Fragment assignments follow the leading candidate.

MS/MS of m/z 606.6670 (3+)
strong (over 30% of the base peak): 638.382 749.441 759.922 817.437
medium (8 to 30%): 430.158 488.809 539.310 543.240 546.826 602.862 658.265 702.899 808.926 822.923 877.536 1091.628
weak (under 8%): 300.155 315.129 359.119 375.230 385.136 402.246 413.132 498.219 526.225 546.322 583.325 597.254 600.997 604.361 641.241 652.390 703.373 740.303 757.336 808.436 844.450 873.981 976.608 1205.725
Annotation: nothing assigned
Peptide call: no confident match

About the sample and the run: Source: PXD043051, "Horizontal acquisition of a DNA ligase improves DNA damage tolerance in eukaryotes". Organism(s): Adineta vaga. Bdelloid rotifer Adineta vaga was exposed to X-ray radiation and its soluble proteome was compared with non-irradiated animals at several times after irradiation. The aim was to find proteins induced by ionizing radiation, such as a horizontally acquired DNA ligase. Digestion enzyme: trypsin. Acquisition was done on timsTOF Pro.